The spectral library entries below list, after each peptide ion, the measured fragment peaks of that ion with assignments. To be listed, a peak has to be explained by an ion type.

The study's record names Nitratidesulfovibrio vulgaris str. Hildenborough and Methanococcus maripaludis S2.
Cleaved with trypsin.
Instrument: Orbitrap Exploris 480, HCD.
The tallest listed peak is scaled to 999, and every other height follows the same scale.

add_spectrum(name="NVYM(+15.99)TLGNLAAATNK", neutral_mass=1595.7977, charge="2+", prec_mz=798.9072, peaks={129.103: (170, "y1-H2O"), 136.076: (294, "imm Y"), 147.113: (77, "y1"), 186.124: (824, "a2"), 214.119: (488, "b2"), 249.091: (40, "int M(+15.99)T"), 261.156: (142, "y2"), 311.107: (298, "int YM(+15.99)"), 359.173: (33, "b3-H2O"), 360.156: (41, "b3-NH3"), 362.206: (235, "y3"), 377.183: (307, "b3"), 394.144: (116, "int YM(+15.99)T-H2O"), 412.154: (120, "int YM(+15.99)T"), 415.231: (38, "y4-H2O"), 433.242: (280, "y4"), 504.279: (306, "y5"), 524.216: (96, "b4"), 528.294: (38, "y11-H2O 2+"), 575.316: (280, "y6"), 601.816: (50, "y12-H2O 2+"), 607.257: (88, "b5-H2O"), 625.260: (68, "b5"), 660.352: (92, "y13-CH4SO 2+"), 674.349: (33, "b6-CH4SO"), 683.347: (120, "y13-H2O 2+"), 688.404: (144, "y7"), 692.350: (121, "y13 2+"), 720.343: (61, "b6-H2O"), 738.347: (54, "b6"), 802.446: (149, "y8"), 841.453: (44, "y9-H2O"), 842.440: (59, "y9-NH3"), 859.465: (999, "y9"), 972.550: (411, "y10"), 1022.504: (45, "b9"), 1055.585: (94, "y11-H2O"), 1073.598: (770, "y11"), 1156.636: (174, "y12-CH4SO"), 1202.621: (38, "y12-H2O"), 1220.632: (292, "y12"), 1319.699: (165, "y13-CH4SO"), 1383.698: (269, "y13")})
Posterior probability: 99%